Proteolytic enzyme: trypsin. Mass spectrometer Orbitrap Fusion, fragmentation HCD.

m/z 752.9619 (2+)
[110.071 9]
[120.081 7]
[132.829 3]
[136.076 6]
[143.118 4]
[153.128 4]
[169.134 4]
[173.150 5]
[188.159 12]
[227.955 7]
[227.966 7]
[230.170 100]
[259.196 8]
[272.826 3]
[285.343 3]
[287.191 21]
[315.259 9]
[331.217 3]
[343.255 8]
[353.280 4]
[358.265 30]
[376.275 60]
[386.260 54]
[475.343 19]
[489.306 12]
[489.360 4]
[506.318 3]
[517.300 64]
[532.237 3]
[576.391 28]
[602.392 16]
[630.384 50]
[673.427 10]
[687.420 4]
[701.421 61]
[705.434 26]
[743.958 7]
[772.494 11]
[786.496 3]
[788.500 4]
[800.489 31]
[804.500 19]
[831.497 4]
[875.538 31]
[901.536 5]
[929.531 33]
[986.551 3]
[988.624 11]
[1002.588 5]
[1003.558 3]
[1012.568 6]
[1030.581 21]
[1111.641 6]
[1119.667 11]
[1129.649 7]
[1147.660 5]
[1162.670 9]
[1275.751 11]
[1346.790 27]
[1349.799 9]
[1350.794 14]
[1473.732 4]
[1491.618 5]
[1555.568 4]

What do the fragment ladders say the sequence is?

The precursor ion at m/z 752.9619 carries charge 2+, so its neutral mass is 1503.909 Da.

y ions read from the C-terminal end; the starting point is water plus a proton (19.018):
y1 376.275: +357.257 = K(+229.16)
y2 475.343: +99.068 = V
y3 576.391: +101.048 = T
y4 705.434: +129.043 = E
y5 804.500: +99.066 = V
y6 875.538: +71.038 = A
y7 988.624: +113.086 = L/I
y8 1119.667: +131.043 = M
From the last y ion to the whole peptide (MH+): 385.25 = a gap that fits R, or G + V, after taking off the terminal +229.16 (order open)

Beginning at a proton (1.007), read the b ions from the N-terminus:
b1 287.191: +286.184 = G with the terminal +229.16
b2 386.260: +99.069 = V
b3 517.300: +131.040 = M
b4 630.384: +113.084 = L/I
b5 701.421: +71.037 = A
b6 800.489: +99.068 = V
b7 929.531: +129.042 = E
b8 1030.581: +101.050 = T
b9 1129.649: +99.068 = V
Remainder from the last b ion to MH+ minus water: 357.26 = K(+229.16)

Match = [TMT6plex]-GVMLAVETVK[TMT6plex], mass (calc.) = 1503.910 Da. Note that the steps do not separate L from I.

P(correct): 99%
What each peak is:
230.170 → whole tag
517.300 → b3
701.421 → b5
376.275 → y1
386.260 → b2
630.384 → b4
929.531 → b7
875.538 → y6
800.489 → b6
358.265 → a2
576.391 → y3
705.434 → y4
1030.581 → b8
287.191 → b1
475.343 → y2
804.500 → y5
602.392 → a4
489.306 → a3
1119.667 → y8
988.624 → y7
772.494 → a6
673.427 → a5
259.196 → a1
743.958 → prec-H2O++
1129.649 → b9
1111.641 → b9-H2O
1012.568 → b8-H2O
1002.588 → a8
901.536 → a7
687.420 → y4-H2O
786.496 → y5-H2O